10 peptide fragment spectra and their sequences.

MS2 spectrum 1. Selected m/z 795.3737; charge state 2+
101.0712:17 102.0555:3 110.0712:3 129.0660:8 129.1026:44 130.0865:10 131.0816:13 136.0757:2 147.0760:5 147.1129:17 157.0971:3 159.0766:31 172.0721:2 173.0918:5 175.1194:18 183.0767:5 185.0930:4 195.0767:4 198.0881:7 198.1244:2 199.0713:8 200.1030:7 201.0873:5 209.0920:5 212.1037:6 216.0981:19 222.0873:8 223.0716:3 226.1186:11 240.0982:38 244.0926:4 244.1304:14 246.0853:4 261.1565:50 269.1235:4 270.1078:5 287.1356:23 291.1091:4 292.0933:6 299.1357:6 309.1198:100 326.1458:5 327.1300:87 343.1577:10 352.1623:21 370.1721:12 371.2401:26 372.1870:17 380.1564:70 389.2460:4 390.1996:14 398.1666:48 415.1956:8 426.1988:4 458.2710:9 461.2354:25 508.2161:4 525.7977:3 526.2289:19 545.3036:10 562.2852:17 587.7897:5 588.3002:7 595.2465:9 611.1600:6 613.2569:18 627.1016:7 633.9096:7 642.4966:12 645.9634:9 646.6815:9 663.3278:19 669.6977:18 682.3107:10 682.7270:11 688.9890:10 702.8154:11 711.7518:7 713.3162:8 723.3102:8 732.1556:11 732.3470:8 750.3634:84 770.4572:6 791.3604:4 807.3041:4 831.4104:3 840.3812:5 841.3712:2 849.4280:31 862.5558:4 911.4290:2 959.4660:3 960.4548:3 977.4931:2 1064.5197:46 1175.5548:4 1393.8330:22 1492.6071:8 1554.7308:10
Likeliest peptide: (pyro)-QQSAQSQVSTTAENK [high]
Calculated mass: 1588.7329 Da | Stretches of unproven order: Q1-Q2
Peak labels: 101.0712 imm(Q), 102.0555 imm(E), 129.1026 y1-H2O, 130.0865 y1-NH3, 131.0816 internal SA-CO, 147.1129 y1, 159.0766 internal SA, 173.0918 internal TA, 183.0767 internal AE-H2O, 198.0881 internal QS-H2O, 200.1030 internal AQ, 201.0873 internal AE, 212.1037 a2, 216.0981 internal QS, 222.0873 b2-H2O, 223.0716 b2-NH3, 240.0982 b2, 244.0926 internal EN, 244.1304 y2-NH3, 261.1565 y2, 269.1235 internal QSA-H2O, 287.1356 internal QSA, 299.1357 a3, 309.1198 b3-H2O, 327.1300 b3, 370.1721 a4, 372.1870 y3-H2O, 380.1564 b4-H2O, 390.1996 y3, 398.1666 b4, 415.1956 internal QSAQ, 461.2354 y4, 508.2161 b5-H2O, 526.2289 b5, 562.2852 y5, 587.7897 y11-H2O++, 595.2465 b6-H2O, 613.2569 b6, 663.3278 y6, 723.3102 b7-H2O, 732.3470 y7-H2O, 750.3634 y7, 831.4104 y8-H2O, 840.3812 b8, 849.4280 y8, 959.4660 y9-H2O, 960.4548 y9-NH3, 977.4931 y9, 1064.5197 y10, 1175.5548 y11-NH3

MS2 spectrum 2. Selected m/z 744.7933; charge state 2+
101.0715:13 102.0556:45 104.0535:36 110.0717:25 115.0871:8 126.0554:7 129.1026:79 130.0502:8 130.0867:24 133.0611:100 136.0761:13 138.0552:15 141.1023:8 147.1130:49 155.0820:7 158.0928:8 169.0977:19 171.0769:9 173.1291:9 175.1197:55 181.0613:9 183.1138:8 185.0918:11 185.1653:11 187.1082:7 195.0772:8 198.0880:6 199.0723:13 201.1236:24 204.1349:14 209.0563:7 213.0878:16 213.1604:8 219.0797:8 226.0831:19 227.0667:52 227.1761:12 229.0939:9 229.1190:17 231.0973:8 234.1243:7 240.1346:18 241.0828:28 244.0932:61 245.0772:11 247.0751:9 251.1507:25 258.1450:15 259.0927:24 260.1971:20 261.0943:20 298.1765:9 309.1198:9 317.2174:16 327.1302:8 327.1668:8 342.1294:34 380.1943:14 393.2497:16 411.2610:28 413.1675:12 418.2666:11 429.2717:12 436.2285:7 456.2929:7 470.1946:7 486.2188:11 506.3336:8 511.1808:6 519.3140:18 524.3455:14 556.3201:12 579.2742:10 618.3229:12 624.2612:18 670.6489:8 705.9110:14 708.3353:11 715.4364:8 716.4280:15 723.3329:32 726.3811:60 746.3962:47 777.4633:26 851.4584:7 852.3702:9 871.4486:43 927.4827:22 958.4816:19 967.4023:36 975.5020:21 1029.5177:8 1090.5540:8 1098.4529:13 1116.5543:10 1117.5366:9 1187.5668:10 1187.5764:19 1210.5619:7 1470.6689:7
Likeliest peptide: IHEDEVEDMEEN [high]
Calculated mass: 1487.5722 Da | Stretches of unproven order: I1-H2, D4-E5
Peak labels: 102.0556 imm(E), 104.0535 imm(M), 110.0717 imm(H), 133.0611 y1, 244.0932 y2-H2O, 245.0772 y2-NH3, 251.1507 b2, 380.1943 b3, 511.1808 internal HEDE, 624.2612 b5, 723.3329 b6, 852.3702 b7, 967.4023 b8, 1098.4529 b9

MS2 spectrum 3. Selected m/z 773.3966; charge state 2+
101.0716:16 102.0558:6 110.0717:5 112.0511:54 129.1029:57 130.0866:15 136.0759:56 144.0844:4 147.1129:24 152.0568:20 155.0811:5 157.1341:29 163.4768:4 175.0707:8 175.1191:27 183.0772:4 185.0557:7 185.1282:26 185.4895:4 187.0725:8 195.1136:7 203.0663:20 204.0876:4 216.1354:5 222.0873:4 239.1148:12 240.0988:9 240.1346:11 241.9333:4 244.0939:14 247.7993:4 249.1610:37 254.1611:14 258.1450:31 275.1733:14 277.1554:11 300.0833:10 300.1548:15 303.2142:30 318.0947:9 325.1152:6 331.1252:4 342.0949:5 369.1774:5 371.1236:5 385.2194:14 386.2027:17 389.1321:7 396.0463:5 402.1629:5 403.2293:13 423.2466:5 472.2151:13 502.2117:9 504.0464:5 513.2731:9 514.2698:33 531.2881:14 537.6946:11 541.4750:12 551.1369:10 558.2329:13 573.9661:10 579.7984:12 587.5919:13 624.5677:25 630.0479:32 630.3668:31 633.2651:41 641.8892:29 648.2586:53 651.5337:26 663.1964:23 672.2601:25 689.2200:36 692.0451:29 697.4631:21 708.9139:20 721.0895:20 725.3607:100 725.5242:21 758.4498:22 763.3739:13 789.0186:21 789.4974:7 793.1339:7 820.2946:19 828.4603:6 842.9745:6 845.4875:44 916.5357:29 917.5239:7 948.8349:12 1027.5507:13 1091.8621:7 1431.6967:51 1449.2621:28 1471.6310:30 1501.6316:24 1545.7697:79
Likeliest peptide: LADSDQASKVQQQK [high]
Calculated mass: 1544.7794 Da | Stretches of unproven order: L1-A2, S4-D5
Peak labels: 101.0716 imm(Q), 129.1029 y1-H2O, 130.0866 y1-NH3, 147.1129 y1, 157.1341 a2, 185.1282 b2, 258.1450 y2-NH3, 275.1733 y2, 300.0833 internal DSD-H2O, 300.1548 b3, 318.0947 internal DSD, 331.1252 internal SDQ, 369.1774 b4-H2O, 385.2194 y3-H2O, 386.2027 y3-NH3, 389.1321 internal ADSD, 402.1629 internal SDQA, 403.2293 y3, 423.2466 y7++, 502.2117 b5, 514.2698 y4-NH3, 531.2881 y4, 630.3668 y5, 758.4498 y6, 828.4603 y7-NH3, 845.4875 y7, 916.5357 y8, 1027.5507 y9-NH3

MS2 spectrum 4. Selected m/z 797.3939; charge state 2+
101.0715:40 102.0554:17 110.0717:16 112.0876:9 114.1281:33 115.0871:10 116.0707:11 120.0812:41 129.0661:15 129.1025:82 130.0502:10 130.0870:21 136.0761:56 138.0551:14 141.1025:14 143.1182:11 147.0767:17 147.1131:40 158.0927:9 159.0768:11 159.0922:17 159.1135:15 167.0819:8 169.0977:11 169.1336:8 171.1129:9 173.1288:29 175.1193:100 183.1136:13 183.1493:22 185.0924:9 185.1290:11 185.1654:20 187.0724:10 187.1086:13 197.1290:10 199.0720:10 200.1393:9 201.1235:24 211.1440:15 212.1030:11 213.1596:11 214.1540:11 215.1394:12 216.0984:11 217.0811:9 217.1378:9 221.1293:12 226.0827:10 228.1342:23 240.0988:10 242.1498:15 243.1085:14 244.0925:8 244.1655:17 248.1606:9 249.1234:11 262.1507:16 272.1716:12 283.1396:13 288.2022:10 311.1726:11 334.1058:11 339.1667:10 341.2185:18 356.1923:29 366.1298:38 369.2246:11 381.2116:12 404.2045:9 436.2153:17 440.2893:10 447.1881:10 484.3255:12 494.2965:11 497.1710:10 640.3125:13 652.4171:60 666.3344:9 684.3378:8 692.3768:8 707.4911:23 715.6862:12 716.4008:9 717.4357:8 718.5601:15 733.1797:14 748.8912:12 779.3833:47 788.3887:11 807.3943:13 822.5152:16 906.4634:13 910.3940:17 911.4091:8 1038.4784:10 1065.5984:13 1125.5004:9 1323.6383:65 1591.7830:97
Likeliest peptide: INQLSEENGDLSFK [fairly high]
Calculated mass: 1592.7682 Da | Stretches of unproven order: I1-N2, E6-N8, G9-D10, S12-F13
Peak labels: 101.0715 imm(Q), 102.0554 imm(E), 120.0812 imm(F), 129.1025 y1-H2O, 130.0870 y1-NH3, 147.1131 y1, 200.1393 a2, 228.1342 b2, 339.1667 b3-NH3, 356.1923 b3, 381.2116 y3, 494.2965 y4, 666.3344 y6, 788.3887 p-H2O++, 911.4091 b8-NH3, 1038.4784 y9, 1125.5004 y10

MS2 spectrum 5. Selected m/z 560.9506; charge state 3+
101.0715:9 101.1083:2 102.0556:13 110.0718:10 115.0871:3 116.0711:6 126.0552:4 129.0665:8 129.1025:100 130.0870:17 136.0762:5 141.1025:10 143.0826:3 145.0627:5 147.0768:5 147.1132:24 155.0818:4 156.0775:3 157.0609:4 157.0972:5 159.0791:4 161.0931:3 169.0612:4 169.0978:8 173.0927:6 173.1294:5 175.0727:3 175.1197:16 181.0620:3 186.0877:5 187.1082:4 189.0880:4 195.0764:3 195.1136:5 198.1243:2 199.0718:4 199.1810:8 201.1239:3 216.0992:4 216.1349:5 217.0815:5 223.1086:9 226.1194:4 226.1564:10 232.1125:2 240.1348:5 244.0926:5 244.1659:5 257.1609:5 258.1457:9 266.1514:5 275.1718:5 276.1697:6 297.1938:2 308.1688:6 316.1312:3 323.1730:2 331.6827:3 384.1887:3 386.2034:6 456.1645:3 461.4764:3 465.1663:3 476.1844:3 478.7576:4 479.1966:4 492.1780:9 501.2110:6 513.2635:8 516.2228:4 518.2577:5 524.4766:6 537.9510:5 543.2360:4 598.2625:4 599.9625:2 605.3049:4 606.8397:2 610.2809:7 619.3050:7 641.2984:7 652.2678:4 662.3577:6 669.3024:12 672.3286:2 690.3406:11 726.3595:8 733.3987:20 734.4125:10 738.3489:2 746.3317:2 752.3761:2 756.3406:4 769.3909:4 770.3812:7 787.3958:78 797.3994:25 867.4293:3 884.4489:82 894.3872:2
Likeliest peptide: KPPAM(ox)GQAPPATNEQK [high]
Calculated mass: 1679.8301 Da | Stretches of unproven order: K1-P2, P3-Q7, N13-E14
Peak labels: 101.0715 imm(Q), 101.1083 a1, 102.0556 imm(E), 129.1025 y1-H2O, 130.0870 y1-NH3, 147.1132 y1, 226.1564 b2, 257.1609 y2-H2O, 258.1457 y2-NH3, 266.1514 internal PPA, 275.1718 y2, 316.1312 internal PAM(ox), 384.1887 internal PATN, 386.2034 y3-H2O, 501.2110 internal PAM(ox)GQ, 518.2577 y4, 598.2625 internal PPAM(ox)GQ, 610.2809 internal PPATNE, 619.3050 y5, 672.3286 y6-H2O, 690.3406 y6, 726.3595 b7, 733.3987 b8-CH4SO, 769.3909 y7-H2O, 787.3958 y7, 797.3994 b8, 867.4293 y8-NH3, 884.4489 y8

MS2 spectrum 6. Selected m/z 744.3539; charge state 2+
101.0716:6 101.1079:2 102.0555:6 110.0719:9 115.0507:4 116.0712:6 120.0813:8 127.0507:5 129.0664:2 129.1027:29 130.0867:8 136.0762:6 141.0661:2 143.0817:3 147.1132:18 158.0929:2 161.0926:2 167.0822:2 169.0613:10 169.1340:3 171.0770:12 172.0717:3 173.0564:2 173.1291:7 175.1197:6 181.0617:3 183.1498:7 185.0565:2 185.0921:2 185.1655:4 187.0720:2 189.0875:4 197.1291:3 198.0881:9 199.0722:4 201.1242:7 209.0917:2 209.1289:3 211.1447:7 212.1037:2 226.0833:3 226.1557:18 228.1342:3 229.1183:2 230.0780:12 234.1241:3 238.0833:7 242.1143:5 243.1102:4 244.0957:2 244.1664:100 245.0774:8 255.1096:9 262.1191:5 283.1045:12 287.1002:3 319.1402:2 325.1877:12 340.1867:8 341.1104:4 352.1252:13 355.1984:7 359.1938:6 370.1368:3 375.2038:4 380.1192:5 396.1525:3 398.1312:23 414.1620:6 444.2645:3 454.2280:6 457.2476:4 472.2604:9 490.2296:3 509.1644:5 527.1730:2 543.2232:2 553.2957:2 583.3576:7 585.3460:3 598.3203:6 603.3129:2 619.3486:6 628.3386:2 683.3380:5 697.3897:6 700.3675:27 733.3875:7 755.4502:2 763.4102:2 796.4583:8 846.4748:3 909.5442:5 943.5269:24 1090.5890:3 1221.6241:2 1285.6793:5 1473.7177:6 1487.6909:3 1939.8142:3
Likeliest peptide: EGGGDEPLNFLDPK [high]
Calculated mass: 1486.6940 Da | Stretches of unproven order: E1-G2, G4-E6, F10-L11
Peak labels: 101.1079 imm(K), 102.0555 a1, 120.0813 imm(F), 129.1027 y1-H2O, 130.0867 y1-NH3, 147.1132 y1, 169.0613 b2-H2O, 172.0717 internal GGG, 187.0720 b2, 226.0833 b3-H2O, 226.1557 y2-H2O, 230.0780 internal GGD, 244.0957 b3, 244.1664 y2, 283.1045 b4-H2O, 287.1002 internal GGGD, 325.1877 internal PLN, 340.1867 internal EPL, 359.1938 y3, 375.2038 internal LNF, 398.1312 b5-H2O, 454.2280 internal EPLN, 472.2604 internal PLNF, 490.2296 internal NFLD, 527.1730 b6-H2O, 619.3486 y5, 700.3675 internal PLNFLD, 733.3875 y6, 846.4748 y7, 943.5269 y8

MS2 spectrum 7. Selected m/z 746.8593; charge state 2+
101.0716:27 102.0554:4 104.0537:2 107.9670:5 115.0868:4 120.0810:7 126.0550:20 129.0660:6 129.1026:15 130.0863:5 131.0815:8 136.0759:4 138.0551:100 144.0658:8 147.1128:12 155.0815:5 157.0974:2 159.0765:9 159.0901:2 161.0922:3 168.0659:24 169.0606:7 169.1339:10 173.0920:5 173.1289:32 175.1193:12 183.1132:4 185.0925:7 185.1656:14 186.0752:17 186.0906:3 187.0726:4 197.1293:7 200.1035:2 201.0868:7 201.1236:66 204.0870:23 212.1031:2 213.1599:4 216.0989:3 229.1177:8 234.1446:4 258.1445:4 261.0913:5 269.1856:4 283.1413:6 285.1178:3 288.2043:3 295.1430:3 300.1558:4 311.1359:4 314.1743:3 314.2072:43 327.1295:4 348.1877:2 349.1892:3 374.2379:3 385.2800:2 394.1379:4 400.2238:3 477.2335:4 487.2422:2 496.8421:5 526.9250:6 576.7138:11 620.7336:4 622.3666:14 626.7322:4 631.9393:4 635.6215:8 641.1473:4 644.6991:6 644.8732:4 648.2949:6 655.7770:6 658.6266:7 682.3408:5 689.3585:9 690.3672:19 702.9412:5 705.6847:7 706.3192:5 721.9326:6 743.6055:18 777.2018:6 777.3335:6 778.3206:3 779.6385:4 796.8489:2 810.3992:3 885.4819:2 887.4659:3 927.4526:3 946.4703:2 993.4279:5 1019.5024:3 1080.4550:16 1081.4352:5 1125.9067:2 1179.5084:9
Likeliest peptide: SLLVSTDEGNENSK [high]
Calculated mass: 1491.7053 Da | Stretches of unproven order: S1-L2, V4-D7, G9-N10
Peak labels: 102.0554 imm(E), 129.1026 y1-H2O, 130.0863 y1-NH3, 147.1128 y1, 173.1289 a2, 183.1132 b2-H2O, 201.1236 b2, 234.1446 y2, 314.2072 b3, 348.1877 y3, 477.2335 y4, 648.2949 y6, 777.3335 y7, 1179.5084 y11

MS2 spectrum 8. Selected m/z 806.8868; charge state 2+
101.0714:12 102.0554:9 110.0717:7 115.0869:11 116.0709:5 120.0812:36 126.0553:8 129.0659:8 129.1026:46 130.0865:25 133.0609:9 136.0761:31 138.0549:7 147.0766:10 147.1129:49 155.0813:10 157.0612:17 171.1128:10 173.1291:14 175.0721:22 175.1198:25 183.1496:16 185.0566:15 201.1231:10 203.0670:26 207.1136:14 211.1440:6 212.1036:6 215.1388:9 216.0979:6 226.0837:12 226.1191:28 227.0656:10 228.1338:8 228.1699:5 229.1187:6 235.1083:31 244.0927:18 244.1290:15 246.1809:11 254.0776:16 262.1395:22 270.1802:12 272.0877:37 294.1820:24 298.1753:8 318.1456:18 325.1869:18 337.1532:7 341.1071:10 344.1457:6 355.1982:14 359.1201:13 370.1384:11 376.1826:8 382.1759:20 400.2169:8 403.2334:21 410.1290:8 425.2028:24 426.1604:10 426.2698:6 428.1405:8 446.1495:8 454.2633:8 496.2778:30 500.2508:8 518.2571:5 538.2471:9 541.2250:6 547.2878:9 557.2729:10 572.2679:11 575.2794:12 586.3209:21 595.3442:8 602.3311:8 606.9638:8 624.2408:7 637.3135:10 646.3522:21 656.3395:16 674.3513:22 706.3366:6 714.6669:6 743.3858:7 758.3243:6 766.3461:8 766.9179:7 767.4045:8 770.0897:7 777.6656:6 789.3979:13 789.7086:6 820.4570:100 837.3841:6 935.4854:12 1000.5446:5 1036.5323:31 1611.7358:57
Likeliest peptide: DSSSSLTDPQVSYVK [high]
Calculated mass: 1611.7628 Da | Stretches of unproven order: D1-S2, S3-L6, P9-Q10, S12-Y13
Peak labels: 101.0714 imm(Q), 129.1026 y1-H2O, 130.0865 y1-NH3, 136.0761 imm(Y), 147.1129 y1, 175.0721 a2, 185.0566 b2-H2O, 203.0670 b2, 228.1699 y2-H2O, 246.1809 y2, 272.0877 b3-H2O, 325.1869 internal PQV, 359.1201 b4-H2O, 446.1495 b5-H2O, 496.2778 y4, 575.2794 internal PQVSY, 595.3442 y5, 674.3513 internal PQVSYV, 820.4570 y7, 935.4854 y8, 1036.5323 y9

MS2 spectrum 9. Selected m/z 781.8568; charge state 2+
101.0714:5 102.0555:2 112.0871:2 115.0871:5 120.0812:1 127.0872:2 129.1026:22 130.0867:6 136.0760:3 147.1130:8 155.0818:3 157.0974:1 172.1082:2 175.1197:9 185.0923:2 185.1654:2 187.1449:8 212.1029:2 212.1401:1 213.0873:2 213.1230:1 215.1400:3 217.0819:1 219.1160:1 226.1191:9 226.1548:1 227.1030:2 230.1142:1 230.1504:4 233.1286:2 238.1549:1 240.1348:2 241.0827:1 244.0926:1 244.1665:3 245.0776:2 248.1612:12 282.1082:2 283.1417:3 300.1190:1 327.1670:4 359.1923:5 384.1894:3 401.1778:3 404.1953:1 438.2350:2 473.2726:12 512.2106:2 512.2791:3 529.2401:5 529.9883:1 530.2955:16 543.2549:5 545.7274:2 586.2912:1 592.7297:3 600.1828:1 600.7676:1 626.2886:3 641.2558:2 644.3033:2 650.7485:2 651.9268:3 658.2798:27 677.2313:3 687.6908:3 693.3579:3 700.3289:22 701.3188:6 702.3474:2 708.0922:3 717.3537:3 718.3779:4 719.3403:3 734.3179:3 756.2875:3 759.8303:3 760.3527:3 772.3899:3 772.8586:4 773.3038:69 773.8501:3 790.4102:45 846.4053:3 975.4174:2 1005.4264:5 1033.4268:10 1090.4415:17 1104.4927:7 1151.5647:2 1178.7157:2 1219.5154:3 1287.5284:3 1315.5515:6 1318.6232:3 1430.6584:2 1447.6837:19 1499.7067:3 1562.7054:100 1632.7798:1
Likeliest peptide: DERQEDPYGPQTK [high]
Calculated mass: 1561.7009 Da | Stretches of unproven order: P10-Q11
Peak labels: 101.0714 imm(Q), 102.0555 imm(E), 112.0871 imm(R-NH3), 127.0872 internal GP-CO, 129.1026 y1-H2O, 130.0867 y1-NH3, 136.0760 imm(Y), 147.1130 y1, 155.0818 internal GP, 185.0923 internal DP-CO, 212.1029 internal QT-H2O, 213.0873 internal DP, 217.0819 a2, 226.1191 internal PQ, 230.1142 internal QT, 230.1504 y2-H2O, 245.0776 b2, 248.1612 y2, 283.1417 internal GPQ, 327.1670 internal PQT, 359.1923 y3-NH3, 384.1894 internal GPQT, 401.1778 b3, 473.2726 y4, 512.2106 b4-NH3, 512.2791 y5-H2O, 529.2401 b4, 530.2955 y5, 543.2549 internal ERQE, 545.7274 b9++, 641.2558 b5-NH3, 644.3033 internal PYGPQT, 658.2798 b5, 693.3579 y6, 756.2875 b6-NH3, 772.3899 y7-H2O, 772.8586 p-H2O++, 773.3038 b6, 790.4102 y7, 1005.4264 a8, 1033.4268 b8, 1090.4415 b9, 1315.5515 b11, 1430.6584 y12-NH3, 1447.6837 y12, 1562.7054 p

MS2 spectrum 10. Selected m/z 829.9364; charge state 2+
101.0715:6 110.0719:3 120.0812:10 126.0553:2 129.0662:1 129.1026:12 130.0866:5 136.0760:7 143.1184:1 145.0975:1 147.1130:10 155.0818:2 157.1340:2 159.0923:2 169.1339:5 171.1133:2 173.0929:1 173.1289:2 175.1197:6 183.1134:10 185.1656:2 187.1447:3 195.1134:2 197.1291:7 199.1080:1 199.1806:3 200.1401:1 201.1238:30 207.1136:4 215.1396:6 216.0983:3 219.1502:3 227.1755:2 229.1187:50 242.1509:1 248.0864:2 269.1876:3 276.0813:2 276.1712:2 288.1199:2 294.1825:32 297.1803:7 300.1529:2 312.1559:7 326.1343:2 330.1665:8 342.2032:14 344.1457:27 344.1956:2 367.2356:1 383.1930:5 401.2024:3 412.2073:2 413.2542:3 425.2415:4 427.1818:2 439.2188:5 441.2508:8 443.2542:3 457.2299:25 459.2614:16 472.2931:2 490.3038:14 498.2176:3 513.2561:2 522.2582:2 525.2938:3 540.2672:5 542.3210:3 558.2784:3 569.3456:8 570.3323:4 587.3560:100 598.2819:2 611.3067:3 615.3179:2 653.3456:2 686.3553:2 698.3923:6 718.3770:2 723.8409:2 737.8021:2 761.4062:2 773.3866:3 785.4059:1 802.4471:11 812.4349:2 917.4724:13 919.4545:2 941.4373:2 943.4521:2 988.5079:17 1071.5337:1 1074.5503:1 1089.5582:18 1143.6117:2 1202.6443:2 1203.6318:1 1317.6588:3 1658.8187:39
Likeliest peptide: LDLDLTADSQPPVFK [high]
Calculated mass: 1657.8563 Da | Stretches of unproven order: L1-D2, S9-Q10, P12-V13
Peak labels: 101.0715 imm(Q), 120.0812 imm(F), 129.1026 y1-H2O, 130.0866 y1-NH3, 145.0975 internal TA-CO, 147.1130 y1, 155.0818 internal TA-H2O, 169.1339 internal PV-CO, 173.0929 internal TA, 187.1447 internal LT-CO, 195.1134 internal PP, 197.1291 internal PV, 201.1238 a2, 215.1396 internal LT, 216.0983 internal SQ, 229.1187 b2, 276.1712 y2-H2O, 288.1199 internal TAD, 294.1825 y2, 312.1559 internal DLT-H2O, 330.1665 internal DLT, 342.2032 b3, 344.1457 internal DLD, 344.1956 internal PVF, 401.2024 internal DLTA, 439.2188 b4-H2O, 441.2508 internal PPVF, 443.2542 internal LDLT, 457.2299 b4, 472.2931 y4-H2O, 490.3038 y4, 570.3323 y5-NH3, 587.3560 y5, 653.3456 b6-H2O, 698.3923 y6-NH3, 802.4471 y7, 917.4724 y8, 988.5079 y9, 1089.5582 y10, 1202.6443 y11, 1317.6588 y12

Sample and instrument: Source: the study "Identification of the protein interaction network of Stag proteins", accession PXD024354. Taxon: Homo sapiens. The protein sample was treated with trypsin for digestion. Tandem mass spectra were obtained on Q Exactive. Note that fragments of known charge are reported as if singly charged.